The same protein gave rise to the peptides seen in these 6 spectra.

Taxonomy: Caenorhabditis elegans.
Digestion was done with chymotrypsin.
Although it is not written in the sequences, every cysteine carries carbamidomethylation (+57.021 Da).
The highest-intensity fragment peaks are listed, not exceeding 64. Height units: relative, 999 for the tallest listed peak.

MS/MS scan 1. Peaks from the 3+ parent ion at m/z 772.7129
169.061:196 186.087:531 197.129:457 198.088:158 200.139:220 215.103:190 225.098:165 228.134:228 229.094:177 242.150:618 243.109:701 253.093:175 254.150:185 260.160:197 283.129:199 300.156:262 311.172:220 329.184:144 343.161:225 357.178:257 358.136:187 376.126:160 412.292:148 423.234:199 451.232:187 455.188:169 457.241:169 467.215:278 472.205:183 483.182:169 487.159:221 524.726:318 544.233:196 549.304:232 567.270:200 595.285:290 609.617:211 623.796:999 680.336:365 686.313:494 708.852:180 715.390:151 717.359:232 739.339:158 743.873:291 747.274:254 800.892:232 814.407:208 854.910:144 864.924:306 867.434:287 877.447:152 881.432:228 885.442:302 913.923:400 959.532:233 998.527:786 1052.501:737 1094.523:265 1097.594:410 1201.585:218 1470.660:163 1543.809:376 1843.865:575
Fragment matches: {"260.160": "y2", "544.233": "b5", "686.313": "b7", "814.407": "b8", "885.442": "b9", "998.527": "b10", "1097.594": "b11", "549.304": "b11 2+", "743.873": "b14 2+", "800.892": "b15 2+", "864.924": "b16 2+", "1843.865": "b17", "242.150": "y2-H2O", "300.156": "y3-NH3", "357.178": "y4-NH3", "455.188": "b4-H2O", "867.434": "b9-H2O", "913.923": "b17-NH3 2+", "243.109": "internal-GGQ", "343.161": "internal-QDV", "358.136": "internal-NQD", "412.292": "internal-KAIV"}
Interpretation: DNKDAAAKAIVQM(ox)NNQDVGGQL
Confidence: 0.99

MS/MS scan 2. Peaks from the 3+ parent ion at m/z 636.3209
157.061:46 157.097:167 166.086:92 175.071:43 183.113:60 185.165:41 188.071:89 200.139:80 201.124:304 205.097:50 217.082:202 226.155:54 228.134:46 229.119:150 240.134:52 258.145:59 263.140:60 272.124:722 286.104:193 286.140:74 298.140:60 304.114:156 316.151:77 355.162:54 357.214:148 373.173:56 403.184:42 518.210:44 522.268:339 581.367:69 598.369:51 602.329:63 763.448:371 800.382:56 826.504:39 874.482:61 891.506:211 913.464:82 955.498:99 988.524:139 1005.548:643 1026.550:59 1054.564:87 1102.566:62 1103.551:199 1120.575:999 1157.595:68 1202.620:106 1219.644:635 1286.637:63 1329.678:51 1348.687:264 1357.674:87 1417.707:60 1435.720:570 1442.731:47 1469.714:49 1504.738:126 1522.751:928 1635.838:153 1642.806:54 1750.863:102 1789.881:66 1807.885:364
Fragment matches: {"166.086": "y1", "522.268": "y4", "763.448": "y6", "891.506": "y7", "1005.548": "y8", "1120.575": "y9", "1219.644": "y10", "1348.687": "y11", "1435.720": "y12", "1522.751": "y13", "1635.838": "y14", "1750.863": "y15", "1807.885": "y16", "157.097": "b2", "272.124": "b3", "874.482": "y7-NH3", "988.524": "y8-NH3", "1102.566": "y9-H2O", "1103.551": "y9-NH3", "1202.620": "y10-NH3", "1417.707": "y12-H2O", "1504.738": "y13-H2O", "1789.881": "y16-H2O", "157.061": "internal-SS-H2O", "175.071": "internal-SS", "183.113": "internal-LS-H2O", "201.124": "internal-LS", "217.082": "internal-SE", "229.119": "internal-DL", "286.104": "internal-SSE-H2O", "286.140": "internal-GDL", "298.140": "internal-DLS-H2O", "304.114": "internal-SSE", "316.151": "internal-DLS", "373.173": "internal-GDLS", "403.184": "internal-DLSS"}
Interpretation: VGDLSSEVDNQKLREAF
Confidence: 0.99

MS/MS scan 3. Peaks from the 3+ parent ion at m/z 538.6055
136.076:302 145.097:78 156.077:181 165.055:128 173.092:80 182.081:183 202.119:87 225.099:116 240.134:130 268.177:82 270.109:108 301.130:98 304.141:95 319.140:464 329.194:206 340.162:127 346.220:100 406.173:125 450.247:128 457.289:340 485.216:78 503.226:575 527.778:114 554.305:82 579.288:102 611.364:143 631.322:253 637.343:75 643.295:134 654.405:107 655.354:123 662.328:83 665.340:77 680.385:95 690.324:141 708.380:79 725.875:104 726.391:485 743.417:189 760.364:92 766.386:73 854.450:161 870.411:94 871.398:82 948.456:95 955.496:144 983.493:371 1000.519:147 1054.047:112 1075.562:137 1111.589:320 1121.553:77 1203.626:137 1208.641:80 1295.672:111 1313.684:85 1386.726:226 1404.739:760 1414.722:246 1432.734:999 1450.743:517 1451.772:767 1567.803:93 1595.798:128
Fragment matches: {"182.081": "y1", "319.140": "y2", "406.173": "y3", "503.226": "y4", "631.322": "y5", "760.364": "y6", "173.092": "b2", "329.194": "b3", "457.289": "b4", "611.364": "b6", "726.391": "b7", "854.450": "b8", "983.493": "b9", "1111.589": "b10", "1208.641": "b11", "1295.672": "b12", "1432.734": "b13", "301.130": "y2-H2O", "485.216": "y4-H2O", "870.411": "y7-H2O", "871.398": "y7-NH3", "708.380": "b7-H2O", "1414.722": "b13-H2O", "145.097": "a2", "955.496": "a9", "1404.739": "a13", "225.099": "internal-SH", "270.109": "internal-PGD", "450.247": "internal-KPSH", "136.076": "Y immonium"}
Interpretation: ATRKPGDQEKPSHY
Confidence: 0.99

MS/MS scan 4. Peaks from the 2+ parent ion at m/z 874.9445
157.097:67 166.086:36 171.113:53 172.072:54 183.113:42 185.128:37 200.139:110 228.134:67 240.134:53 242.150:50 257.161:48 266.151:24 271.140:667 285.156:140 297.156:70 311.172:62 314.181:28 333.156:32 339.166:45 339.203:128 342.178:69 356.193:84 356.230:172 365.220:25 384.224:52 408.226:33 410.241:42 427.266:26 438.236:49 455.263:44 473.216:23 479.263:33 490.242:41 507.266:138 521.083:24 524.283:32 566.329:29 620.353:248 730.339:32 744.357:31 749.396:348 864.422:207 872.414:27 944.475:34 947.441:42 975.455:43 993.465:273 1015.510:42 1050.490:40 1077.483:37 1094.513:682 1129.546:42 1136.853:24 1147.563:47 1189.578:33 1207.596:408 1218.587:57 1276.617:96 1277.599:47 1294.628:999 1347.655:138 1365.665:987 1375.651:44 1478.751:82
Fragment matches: {"166.086": "y1", "507.266": "y4", "620.353": "y5", "749.396": "y6", "864.422": "y7", "993.465": "y8", "1094.513": "y9", "1207.596": "y10", "1294.628": "y11", "1365.665": "y12", "1478.751": "y13", "157.097": "b2", "271.140": "b3", "384.224": "b4", "455.263": "b5", "1129.546": "b11", "333.156": "y3-H2O", "490.242": "y4-NH3", "975.455": "y8-H2O", "1077.483": "y9-NH3", "1189.578": "y10-H2O", "1276.617": "y11-H2O", "1277.599": "y11-NH3", "1347.655": "y12-H2O", "438.236": "b5-NH3", "524.283": "b6-H2O", "356.230": "a4", "427.266": "a5", "172.072": "internal-GN", "185.128": "internal-IA", "200.139": "internal-NI-CO", "228.134": "internal-NI", "285.156": "internal-GNI", "356.193": "internal-GNIA"}
Interpretation: VGNIASLTEDEIRQGF
Confidence: 0.99

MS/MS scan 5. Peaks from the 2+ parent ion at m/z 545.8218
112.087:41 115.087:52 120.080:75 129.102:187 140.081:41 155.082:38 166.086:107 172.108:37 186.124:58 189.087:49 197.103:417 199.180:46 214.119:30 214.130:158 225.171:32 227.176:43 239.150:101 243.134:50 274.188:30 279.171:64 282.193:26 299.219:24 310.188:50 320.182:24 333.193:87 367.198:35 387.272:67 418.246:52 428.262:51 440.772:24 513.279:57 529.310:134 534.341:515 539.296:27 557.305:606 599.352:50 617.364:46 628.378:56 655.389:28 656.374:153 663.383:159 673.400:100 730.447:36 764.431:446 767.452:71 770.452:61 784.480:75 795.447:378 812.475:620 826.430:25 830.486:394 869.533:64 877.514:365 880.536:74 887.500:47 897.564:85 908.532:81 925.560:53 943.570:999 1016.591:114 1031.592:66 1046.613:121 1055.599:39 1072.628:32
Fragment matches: {"166.086": "y1", "279.171": "y2", "534.341": "y4", "663.383": "y5", "764.431": "y6", "877.514": "y7", "214.130": "b2", "428.262": "b4", "557.305": "b5", "656.374": "b6", "812.475": "b7", "925.560": "b8", "418.246": "y3-NH3", "1016.591": "y8-NH3", "197.103": "b2-NH3", "310.188": "b3-NH3", "539.296": "b5-H2O", "795.447": "b7-NH3", "908.532": "b8-NH3", "299.219": "a3", "529.310": "a5", "628.378": "a6", "784.480": "a7", "897.564": "a8", "112.087": "R-NH3 immonium", "120.080": "F immonium"}
Interpretation: GRITEVRIF
Confidence: 0.99

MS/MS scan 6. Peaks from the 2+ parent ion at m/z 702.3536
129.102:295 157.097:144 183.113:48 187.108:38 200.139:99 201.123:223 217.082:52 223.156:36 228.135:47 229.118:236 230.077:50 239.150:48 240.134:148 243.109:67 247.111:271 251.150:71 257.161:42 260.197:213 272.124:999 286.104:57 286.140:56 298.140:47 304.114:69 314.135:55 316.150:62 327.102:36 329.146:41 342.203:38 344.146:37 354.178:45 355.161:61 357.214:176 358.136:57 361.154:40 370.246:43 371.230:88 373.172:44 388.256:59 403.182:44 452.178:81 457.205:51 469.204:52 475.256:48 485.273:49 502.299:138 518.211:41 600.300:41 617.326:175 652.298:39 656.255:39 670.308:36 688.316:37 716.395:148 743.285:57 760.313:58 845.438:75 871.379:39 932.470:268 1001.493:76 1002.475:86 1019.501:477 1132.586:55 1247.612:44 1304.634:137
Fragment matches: {"260.197": "y2", "388.256": "y3", "502.299": "y4", "617.326": "y5", "716.395": "y6", "845.438": "y7", "932.470": "y8", "1019.501": "y9", "1132.586": "y10", "1247.612": "y11", "1304.634": "y12", "157.097": "b2", "272.124": "b3", "688.316": "b7", "370.246": "y3-H2O", "371.230": "y3-NH3", "485.273": "y4-NH3", "600.300": "y5-NH3", "1001.493": "y9-H2O", "1002.475": "y9-NH3", "670.308": "b7-H2O", "129.102": "a2", "183.113": "internal-LS-H2O", "201.123": "internal-LS", "217.082": "internal-SE", "229.118": "internal-DL", "230.077": "internal-DN", "243.109": "internal-NQ", "257.161": "internal-QK", "286.104": "internal-SSE-H2O", "286.140": "internal-GDL", "298.140": "internal-DLS-H2O", "304.114": "internal-SSE", "316.150": "internal-DLS", "329.146": "internal-VDN", "344.146": "internal-EVD", "358.136": "internal-DNQ", "373.172": "internal-GDLS", "403.182": "internal-DLSS", "457.205": "internal-VDNQ"}
Interpretation: VGDLSSEVDNQKL
Confidence: 0.99

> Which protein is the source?
Cytotoxic granule-associated RNA binding protein tiar-1 (tiar-1, Q95QV8).

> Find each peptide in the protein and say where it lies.
VGDLSSEVDNQKL (139-151), VGDLSSEVDNQKLREAF (139-155), ATRKPGDQEKPSHY (211-224), VGNIASLTEDEIRQGF (245-260), GRITEVRIF (264-272), DNKDAAAKAIVQMNNQDVGGQL (283-304).

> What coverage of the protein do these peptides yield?
19% of the sequence (78 out of 408 residues).